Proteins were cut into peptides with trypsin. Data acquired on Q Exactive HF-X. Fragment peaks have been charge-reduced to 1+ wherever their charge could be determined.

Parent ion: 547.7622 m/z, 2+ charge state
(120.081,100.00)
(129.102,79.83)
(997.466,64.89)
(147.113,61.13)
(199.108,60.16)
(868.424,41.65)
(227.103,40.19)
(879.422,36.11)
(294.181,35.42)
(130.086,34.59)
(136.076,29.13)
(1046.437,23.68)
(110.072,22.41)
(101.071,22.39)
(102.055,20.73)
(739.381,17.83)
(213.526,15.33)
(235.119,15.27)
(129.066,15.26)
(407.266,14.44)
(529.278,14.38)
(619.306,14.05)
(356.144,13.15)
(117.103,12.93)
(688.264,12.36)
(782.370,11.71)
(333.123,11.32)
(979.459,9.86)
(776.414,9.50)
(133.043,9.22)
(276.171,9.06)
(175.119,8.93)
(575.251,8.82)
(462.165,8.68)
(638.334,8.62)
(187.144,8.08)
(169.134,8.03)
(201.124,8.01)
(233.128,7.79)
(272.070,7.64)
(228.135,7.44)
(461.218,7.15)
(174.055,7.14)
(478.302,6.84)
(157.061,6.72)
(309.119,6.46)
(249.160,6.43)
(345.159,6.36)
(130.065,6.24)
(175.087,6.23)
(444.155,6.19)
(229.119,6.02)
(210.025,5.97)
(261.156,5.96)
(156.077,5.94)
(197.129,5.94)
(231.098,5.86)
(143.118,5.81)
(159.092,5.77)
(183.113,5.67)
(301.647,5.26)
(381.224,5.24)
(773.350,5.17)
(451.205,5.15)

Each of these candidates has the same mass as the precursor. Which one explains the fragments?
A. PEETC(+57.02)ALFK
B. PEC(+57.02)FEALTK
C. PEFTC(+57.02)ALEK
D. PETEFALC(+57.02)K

Option A, PEETC(+57.02)ALFK.

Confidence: 99%
Annotated peaks: 120.081 (Imm-F), 129.102 (y1-18), 997.466 (y8), 147.113 (y1), 199.108 (a2), 868.424 (y7), 227.103 (b2), 294.181 (y2), 130.086 (y1-17), 102.055 (Imm-E), 739.381 (y6), 407.266 (y3), 356.144 (b3), 688.264 (b6), 333.123 (int(TC(+57.02)A)), 979.459 (y8-18), 133.043 (Imm-C(cam)), 276.171 (y2-18), 462.165 (int(ETC(+57.02)A)), 638.334 (y5), 478.302 (y4), 345.159 (int(C(+57.02)AL)), 231.098 (int(ET))